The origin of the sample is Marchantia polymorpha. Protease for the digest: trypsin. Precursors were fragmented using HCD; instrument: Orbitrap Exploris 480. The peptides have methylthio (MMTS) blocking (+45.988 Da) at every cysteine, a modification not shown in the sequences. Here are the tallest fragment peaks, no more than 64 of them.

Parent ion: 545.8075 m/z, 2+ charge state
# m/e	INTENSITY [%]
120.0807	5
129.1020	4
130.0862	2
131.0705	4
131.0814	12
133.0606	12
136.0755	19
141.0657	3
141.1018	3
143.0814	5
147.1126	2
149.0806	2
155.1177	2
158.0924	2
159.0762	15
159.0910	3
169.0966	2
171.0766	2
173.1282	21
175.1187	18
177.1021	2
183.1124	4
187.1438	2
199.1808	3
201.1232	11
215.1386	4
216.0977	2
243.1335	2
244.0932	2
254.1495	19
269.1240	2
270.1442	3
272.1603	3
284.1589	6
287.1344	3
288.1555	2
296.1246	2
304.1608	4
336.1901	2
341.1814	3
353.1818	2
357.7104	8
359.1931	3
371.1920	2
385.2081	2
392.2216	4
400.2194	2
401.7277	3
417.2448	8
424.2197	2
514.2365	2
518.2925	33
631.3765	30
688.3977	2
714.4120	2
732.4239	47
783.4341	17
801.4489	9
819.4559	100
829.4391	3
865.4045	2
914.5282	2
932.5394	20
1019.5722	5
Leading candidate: ASLSTLTLER
Assignment confidence: almost certain, 99%
Chemical formula: C46H83N13O17; Theoretical neutral mass: 1089.6030 Da; Intensity explained: 76%; Bonds covered: 9 of 9; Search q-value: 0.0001; Precursor neutral mass: 1089.600 Da; Order not fixed by the main ion series: none
Fragment ions:
| m/z | ion |
|---|---|
| 819.4559 | y7 |
| 732.4239 | y6 |
| 518.2925 | y4 |
| 631.3765 | y5 |
| 173.1282 | int(SL-CO) |
| 932.5394 | y8 |
| 254.1495 | b3-H2O |
| 175.1187 | y1 |
| 159.0762 | b2 |
| 131.0814 | a2 |
| 201.1232 | int(SL) |
| 801.4489 | y7-H2O |
| 417.2448 | y3 |
| 357.7104 | y6-H2O++ |
| 1019.5722 | y9 |
| 215.1386 | int(TL) |
| 304.1608 | y2 |
| 183.1124 | int(SL-H2O) |
| 341.1814 | b4-H2O |
| 359.1931 | b4 |
| 287.1344 | y2-NH3 |
| 141.0657 | b2-H2O |
| 272.1603 | b3 |
| 270.1442 | int(SLS-H2O) |
| 400.2194 | y3-NH3 |
| 187.1438 | int(TL-CO) |
| 714.4120 | y6-H2O |
| 914.5282 | y8-H2O |
| 288.1555 | int(SLS) |
| 158.0924 | y1-NH3 |
| 243.1335 | int(LE) |